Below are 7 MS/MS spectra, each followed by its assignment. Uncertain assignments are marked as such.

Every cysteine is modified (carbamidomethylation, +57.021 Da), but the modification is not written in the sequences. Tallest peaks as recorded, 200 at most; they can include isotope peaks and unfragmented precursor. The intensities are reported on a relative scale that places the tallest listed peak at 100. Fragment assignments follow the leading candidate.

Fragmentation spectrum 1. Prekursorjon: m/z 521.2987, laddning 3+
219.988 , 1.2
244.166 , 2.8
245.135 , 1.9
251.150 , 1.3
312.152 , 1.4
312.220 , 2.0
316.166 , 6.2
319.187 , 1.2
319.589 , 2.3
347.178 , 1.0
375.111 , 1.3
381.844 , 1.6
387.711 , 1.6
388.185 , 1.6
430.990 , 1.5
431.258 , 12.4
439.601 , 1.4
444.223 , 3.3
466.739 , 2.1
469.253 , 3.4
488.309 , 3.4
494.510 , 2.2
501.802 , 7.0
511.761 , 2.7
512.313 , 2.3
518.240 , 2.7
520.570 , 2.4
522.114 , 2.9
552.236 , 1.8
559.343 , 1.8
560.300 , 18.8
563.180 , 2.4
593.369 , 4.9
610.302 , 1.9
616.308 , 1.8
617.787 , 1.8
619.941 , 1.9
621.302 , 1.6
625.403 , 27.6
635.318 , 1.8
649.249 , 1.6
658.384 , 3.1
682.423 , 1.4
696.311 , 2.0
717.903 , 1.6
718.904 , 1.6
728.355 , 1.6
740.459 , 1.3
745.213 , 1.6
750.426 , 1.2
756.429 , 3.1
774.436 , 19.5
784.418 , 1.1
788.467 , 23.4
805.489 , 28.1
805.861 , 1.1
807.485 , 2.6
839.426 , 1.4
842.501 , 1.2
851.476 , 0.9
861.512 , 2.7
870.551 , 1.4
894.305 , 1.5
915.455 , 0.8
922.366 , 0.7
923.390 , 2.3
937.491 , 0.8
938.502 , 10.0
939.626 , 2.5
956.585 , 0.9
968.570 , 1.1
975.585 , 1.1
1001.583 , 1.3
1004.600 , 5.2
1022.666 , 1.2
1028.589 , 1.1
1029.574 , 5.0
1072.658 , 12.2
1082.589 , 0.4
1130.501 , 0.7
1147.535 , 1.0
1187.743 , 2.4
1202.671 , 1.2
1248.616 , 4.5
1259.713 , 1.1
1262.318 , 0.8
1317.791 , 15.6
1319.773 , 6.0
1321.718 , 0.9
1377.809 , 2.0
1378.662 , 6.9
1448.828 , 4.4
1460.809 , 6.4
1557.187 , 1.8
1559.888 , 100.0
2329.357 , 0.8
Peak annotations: b_5 at 625.403 | b_6 at 788.467 | y_7 at 774.436 | y_6 at 560.300 | y_5 at 431.258 | b_7++ at 501.802 | y_8++ at 469.253 | y_7-H2O at 756.429 | b_4 at 512.313 | b_9 at 1202.671 | b_10 at 1259.713 | y_8 at 937.491
Leading candidate: RLIELYK[+86.0368]EAGVGK - good
Precursor error: -8.5 ppm
Bonds covered: 7 of 12

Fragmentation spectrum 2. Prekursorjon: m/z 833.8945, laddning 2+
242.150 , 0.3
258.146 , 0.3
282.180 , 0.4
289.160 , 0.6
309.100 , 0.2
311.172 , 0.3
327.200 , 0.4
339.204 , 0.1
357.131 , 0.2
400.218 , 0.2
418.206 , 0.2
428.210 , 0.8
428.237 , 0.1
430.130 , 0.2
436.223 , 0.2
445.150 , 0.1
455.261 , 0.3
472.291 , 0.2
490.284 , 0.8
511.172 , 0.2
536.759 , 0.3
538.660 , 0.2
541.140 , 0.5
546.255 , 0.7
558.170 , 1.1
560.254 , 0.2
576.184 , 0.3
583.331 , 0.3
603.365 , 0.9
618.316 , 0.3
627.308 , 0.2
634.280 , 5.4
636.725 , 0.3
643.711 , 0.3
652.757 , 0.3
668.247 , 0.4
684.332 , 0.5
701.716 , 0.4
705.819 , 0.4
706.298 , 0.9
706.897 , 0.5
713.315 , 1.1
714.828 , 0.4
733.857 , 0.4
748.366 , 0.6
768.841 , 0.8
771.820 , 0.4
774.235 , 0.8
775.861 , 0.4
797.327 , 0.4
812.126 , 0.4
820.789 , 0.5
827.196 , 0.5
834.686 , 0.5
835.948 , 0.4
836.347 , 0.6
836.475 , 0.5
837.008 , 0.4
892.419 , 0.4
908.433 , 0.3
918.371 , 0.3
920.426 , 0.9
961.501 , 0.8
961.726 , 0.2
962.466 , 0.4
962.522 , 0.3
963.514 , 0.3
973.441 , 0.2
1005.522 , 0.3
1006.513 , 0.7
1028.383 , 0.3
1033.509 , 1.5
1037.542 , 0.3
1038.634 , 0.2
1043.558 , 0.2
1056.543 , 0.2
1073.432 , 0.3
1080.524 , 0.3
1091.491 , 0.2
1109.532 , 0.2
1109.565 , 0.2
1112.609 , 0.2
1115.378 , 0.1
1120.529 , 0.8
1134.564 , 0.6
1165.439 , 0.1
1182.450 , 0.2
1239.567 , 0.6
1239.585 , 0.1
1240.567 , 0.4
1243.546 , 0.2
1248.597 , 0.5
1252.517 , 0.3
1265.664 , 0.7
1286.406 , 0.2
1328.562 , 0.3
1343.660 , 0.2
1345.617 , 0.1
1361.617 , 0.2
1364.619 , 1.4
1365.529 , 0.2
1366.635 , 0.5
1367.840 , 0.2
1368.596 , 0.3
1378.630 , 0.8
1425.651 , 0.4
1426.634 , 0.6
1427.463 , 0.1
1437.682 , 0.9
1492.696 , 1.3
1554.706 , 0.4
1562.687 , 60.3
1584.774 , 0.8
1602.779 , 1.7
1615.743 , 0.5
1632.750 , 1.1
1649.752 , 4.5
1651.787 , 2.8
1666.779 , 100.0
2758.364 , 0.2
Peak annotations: none
Leading candidate: none found

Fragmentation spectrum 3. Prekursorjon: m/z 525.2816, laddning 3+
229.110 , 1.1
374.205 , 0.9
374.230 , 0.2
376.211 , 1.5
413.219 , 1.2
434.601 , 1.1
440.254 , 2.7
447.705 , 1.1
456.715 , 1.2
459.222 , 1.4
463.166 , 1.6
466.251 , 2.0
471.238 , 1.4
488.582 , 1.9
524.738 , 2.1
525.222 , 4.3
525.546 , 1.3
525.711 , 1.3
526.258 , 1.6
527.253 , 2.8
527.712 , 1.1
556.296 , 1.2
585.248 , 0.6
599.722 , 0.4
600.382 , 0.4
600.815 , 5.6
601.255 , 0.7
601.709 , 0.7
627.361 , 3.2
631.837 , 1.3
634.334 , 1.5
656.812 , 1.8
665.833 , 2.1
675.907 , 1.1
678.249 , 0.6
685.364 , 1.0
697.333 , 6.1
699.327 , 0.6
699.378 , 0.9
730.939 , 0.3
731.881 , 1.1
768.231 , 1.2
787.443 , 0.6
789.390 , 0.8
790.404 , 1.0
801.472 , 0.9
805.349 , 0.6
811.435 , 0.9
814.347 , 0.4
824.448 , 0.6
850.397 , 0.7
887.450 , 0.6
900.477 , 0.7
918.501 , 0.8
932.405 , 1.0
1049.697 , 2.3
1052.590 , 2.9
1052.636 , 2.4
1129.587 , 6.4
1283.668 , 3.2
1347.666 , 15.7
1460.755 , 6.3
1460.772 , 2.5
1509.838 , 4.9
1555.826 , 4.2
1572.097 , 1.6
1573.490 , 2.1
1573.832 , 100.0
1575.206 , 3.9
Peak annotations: precursor at 1573.832 | y_10 at 1347.666 | y_8 at 1129.587 | y_11 at 1460.755 | b_6 at 697.333 | y_9++ at 600.815 | y_10-CH4SO at 1283.668 | y_4 at 627.361 | y_10-NH3++ at 665.833 | b_10++ at 631.837 | y_8-H2O++ at 556.296 | y_5-NH3++ at 374.205
Leading candidate: ILM[+15.9949]AHDIHTK[+86.0368]HR - good
Precursor error: +2.2 ppm
Bonds covered: 7 of 11

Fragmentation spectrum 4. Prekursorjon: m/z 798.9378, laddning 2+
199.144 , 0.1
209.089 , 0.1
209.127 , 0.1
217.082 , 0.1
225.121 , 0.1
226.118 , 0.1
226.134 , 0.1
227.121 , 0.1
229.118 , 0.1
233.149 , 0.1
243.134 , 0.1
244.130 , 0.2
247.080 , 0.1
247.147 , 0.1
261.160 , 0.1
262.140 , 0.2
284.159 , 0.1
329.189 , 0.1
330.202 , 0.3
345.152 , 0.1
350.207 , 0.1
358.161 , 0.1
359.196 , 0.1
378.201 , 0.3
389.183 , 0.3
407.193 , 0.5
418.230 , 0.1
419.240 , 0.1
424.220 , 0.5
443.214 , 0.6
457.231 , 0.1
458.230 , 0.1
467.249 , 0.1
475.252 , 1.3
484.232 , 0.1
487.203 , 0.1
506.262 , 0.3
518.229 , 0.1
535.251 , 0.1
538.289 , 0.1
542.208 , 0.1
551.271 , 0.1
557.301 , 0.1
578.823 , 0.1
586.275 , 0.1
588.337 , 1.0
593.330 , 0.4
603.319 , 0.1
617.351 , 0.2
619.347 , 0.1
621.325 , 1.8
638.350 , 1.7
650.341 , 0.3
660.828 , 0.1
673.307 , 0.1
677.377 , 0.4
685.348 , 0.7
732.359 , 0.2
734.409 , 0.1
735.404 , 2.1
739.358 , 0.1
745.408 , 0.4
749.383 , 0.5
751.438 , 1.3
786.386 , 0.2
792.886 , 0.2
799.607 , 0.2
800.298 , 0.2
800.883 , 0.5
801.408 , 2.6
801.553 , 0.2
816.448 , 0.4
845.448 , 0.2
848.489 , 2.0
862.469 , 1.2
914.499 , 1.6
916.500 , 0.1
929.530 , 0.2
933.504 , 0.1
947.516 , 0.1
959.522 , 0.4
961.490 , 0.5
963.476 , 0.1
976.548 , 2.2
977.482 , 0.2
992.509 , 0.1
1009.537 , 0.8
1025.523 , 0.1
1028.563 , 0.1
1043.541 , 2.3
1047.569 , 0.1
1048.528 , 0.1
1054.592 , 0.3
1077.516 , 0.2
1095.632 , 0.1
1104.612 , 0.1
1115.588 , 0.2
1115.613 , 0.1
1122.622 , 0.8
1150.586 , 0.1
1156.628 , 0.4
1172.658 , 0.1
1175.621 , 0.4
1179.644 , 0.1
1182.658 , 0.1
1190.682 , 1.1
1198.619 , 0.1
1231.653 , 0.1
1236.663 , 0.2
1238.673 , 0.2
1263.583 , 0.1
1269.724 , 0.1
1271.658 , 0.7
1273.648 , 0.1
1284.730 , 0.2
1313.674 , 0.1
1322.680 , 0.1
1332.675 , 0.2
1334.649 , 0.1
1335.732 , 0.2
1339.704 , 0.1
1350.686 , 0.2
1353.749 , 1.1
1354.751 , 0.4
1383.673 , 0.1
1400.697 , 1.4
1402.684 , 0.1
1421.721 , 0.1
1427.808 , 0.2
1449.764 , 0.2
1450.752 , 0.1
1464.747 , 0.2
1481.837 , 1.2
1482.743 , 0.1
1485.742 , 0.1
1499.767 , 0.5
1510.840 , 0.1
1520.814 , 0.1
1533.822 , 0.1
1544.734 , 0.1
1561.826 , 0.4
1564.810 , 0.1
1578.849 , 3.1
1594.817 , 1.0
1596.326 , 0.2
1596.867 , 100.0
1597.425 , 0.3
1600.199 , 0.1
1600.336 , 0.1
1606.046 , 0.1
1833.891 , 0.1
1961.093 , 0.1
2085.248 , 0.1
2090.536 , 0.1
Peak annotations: precursor at 1596.867 | y_9 at 976.548 | y_7 at 735.404 | y_8 at 848.489 | b_4 at 621.325 | y_5 at 475.252 | b_6 at 862.469 | y_12 at 1481.837 | y_10 at 1190.682 | y_11 at 1353.749 | y_6 at 588.337 | b_7 at 1009.537 | b_8 at 1122.622 | b_5 at 749.383 | b_3 at 407.193 | y_9-NH3 at 959.522 | y_11++ at 677.377 | y_11 isotope at 1354.751 | a_4 at 593.330 | b_3-H2O at 389.183 | b_11 at 1335.732 | b_2 at 244.130 | b_10 at 1236.663 | y_2 at 262.140 | b_6-NH3 at 845.448 | b_5-NH3 at 732.359 | b_4-H2O at 603.319 | y_5-NH3 at 458.230 | b_9 at 1179.644 | b_8-H2O at 1104.612 | b_7-NH3 at 992.509 | y_4 at 418.230 | b_2-H2O at 226.118 | y_10-H2O at 1172.658
Leading candidate: DKYK[+86.0368]QIFLGGVDK - tentative

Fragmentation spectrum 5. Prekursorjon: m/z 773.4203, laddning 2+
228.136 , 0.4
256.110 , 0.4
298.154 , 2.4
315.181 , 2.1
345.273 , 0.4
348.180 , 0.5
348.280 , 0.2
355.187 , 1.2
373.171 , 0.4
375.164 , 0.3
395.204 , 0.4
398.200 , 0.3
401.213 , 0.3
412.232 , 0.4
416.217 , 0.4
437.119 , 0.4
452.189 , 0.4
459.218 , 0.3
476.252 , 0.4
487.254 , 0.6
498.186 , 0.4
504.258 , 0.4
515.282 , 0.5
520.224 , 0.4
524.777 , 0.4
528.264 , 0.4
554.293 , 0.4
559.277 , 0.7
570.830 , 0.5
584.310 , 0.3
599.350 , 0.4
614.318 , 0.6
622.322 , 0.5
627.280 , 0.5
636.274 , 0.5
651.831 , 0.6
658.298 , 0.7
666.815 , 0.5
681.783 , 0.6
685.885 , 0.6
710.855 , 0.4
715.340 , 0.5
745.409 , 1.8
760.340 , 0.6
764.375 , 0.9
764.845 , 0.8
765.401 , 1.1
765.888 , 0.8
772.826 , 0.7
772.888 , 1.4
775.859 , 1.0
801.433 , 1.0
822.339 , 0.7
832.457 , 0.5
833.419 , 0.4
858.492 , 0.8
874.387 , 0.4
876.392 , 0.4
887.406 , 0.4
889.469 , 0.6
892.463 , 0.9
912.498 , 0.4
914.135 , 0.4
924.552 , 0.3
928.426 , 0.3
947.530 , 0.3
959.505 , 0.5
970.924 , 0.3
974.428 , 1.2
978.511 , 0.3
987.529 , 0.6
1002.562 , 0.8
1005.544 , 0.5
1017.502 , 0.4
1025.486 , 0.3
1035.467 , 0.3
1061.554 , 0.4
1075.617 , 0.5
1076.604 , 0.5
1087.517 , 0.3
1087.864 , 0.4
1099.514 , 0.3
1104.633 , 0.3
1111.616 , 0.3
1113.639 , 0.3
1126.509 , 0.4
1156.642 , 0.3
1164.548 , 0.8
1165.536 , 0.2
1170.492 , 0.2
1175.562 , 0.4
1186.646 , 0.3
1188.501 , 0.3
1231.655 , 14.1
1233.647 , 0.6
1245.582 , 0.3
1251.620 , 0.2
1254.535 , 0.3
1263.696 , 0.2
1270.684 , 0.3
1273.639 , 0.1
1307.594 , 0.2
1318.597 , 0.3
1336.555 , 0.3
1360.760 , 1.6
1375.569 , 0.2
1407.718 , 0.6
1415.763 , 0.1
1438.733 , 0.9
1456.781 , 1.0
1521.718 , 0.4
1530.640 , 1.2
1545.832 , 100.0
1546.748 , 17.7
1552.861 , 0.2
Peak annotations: precursor at 1545.832 | y_10 at 1231.655 | b_2-NH3 at 298.154 | b_2 at 315.181 | y_6 at 745.409 | b_6 at 801.433 | y_7 at 858.492 | y_8 at 987.529 | b_3 at 412.232 | b_3-NH3 at 395.204 | y_4-H2O at 416.217 | b_10 at 1270.684 | b_6++ at 401.213
Leading candidate: WKPFEIPK[+86.0368]ASEK - speculative; or WKPFEIPKASEK[+86.0368] - speculative
Same sequence; the site is what is uncertain.

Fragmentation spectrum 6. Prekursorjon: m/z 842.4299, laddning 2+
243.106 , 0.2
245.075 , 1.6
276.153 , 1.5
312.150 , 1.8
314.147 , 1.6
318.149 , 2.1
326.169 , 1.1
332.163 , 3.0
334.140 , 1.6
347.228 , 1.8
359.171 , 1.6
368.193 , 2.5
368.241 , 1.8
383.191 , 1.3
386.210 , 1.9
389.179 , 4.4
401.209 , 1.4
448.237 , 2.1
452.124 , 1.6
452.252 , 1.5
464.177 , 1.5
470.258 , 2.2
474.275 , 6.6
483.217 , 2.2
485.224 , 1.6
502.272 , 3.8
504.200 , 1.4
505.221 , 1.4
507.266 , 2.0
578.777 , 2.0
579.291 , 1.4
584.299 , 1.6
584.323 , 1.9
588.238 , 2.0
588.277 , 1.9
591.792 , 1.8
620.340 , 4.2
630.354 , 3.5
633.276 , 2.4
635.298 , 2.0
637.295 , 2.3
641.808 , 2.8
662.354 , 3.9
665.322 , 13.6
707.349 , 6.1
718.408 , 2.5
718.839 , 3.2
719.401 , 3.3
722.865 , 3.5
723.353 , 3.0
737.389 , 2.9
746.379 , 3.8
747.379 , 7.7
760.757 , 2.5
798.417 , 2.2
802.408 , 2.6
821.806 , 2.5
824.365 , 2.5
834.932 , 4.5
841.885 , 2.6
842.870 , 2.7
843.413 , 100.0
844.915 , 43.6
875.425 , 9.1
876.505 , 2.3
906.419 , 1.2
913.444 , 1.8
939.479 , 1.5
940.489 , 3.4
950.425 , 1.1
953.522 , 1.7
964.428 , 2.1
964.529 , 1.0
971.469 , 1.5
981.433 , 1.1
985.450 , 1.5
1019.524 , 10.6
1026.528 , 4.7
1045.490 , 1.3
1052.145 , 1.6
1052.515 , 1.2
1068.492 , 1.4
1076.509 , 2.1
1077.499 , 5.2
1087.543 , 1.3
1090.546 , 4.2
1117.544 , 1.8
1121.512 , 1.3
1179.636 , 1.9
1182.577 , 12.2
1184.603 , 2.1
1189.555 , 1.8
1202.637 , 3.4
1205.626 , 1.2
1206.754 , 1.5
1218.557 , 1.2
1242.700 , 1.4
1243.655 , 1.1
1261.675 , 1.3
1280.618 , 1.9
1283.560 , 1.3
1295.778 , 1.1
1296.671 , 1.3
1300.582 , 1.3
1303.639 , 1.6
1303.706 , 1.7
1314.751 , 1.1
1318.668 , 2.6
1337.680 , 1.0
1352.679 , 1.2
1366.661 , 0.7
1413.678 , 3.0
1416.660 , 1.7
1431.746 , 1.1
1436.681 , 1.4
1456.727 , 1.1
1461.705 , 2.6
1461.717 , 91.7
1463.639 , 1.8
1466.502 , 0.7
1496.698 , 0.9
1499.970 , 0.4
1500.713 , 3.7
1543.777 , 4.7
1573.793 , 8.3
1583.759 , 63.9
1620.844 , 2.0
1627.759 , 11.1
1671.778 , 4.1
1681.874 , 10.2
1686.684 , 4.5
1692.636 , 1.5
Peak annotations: b_6 at 665.322 | y_9 at 1182.577 | y_8 at 1019.524 | a_5 at 474.275 | b_4 at 389.179 | y_4 at 620.340 | b_5 at 502.272 | y_5 at 719.401 | b_3 at 332.163 | y_3 at 507.266 | y_2 at 347.228 | y_9++ at 591.792 | b_3-H2O at 314.147 | y_11 at 1352.679
Leading candidate: ALM[+15.9949]GLYN[+0.9840]GQVLCK[+72.0211]K - tentative

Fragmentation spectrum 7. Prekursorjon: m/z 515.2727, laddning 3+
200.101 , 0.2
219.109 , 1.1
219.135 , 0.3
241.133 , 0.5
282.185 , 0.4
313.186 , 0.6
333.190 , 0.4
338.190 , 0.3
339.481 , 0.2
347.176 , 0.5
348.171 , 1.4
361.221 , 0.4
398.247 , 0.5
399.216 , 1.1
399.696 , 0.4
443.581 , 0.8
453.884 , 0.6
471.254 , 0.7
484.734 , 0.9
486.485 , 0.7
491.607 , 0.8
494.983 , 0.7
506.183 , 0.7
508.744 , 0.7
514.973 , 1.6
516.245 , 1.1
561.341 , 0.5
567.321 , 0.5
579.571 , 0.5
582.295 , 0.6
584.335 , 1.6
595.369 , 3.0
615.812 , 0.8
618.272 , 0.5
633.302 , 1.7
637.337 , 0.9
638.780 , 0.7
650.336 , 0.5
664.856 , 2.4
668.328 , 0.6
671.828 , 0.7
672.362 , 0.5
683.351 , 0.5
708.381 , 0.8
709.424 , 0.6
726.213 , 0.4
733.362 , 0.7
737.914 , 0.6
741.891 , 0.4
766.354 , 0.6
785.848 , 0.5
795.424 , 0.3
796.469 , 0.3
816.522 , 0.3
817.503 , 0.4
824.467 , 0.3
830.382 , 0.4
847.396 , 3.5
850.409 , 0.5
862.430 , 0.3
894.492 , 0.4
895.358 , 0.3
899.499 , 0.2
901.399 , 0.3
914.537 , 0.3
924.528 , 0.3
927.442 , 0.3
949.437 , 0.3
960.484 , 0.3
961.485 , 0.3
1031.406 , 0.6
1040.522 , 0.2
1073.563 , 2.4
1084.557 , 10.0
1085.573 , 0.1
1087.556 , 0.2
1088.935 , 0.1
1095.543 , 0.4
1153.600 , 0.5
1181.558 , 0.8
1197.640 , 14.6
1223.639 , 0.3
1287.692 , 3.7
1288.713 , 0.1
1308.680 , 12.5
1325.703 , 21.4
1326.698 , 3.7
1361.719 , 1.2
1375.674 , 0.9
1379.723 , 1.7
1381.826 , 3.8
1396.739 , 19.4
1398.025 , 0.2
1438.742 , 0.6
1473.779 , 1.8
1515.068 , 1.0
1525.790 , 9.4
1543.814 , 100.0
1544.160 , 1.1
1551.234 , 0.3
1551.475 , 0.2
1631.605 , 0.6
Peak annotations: precursor at 1543.814 | y_10 at 1325.703 | y_11 at 1396.739 | y_9 at 1197.640 | y_10-NH3 at 1308.680 | y_8 at 1084.557 | y_10 isotope at 1326.698 | y_5 at 595.369 | y_11-NH3 at 1379.723 | int(AQL) at 313.186 | b_3 at 347.176 | y_6++ at 398.247 | y_7 at 924.528 | b_7 at 949.437
Leading candidate: FAQLCEK[+72.0211]HGILR - tentative

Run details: Sample: Mus musculus. The protease here was trypsin. These spectra were measured on timsTOF Pro. The peak lists were processed by MaxQuant, which moves fragments of known charge to their 1+ m/z.